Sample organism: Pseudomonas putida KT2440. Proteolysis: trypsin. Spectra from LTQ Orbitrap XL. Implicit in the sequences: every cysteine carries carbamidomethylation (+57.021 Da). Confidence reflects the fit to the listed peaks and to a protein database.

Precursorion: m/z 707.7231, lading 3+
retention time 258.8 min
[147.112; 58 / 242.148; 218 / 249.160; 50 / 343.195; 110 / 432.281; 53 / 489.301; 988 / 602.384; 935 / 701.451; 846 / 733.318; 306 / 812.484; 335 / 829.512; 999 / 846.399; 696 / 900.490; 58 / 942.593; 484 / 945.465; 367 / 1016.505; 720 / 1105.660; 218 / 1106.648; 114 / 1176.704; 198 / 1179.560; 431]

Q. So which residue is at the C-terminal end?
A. Lysine (K).

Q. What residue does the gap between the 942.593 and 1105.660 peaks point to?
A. Here the gap is 163.067, a match for tyrosine (Y) with its residue mass of 163.063.

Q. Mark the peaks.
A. 829.512 -> y8, 489.301 -> y5, 602.384 -> y6, 701.451 -> y7, 1016.505 -> b10, 846.399 -> b8, 942.593 -> y9, 1179.560 -> b11, 945.465 -> b9, 812.484 -> y8-NH3, 733.318 -> b7, 242.148 -> internal-LQ, 1105.660 -> y10, 1176.704 -> y11, 343.195 -> internal-LGTA, 147.112 -> y1, 432.281 -> y4

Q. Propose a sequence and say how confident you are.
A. GKTEMDALVAYLQVLGTAIK
Confidence: confident

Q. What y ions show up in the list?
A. y1, y4, y5, y6, y7, y8, y9, y10 and y11.

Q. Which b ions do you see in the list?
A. b7, b8, b9, b10 and b11.

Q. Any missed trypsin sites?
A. 1: after K2.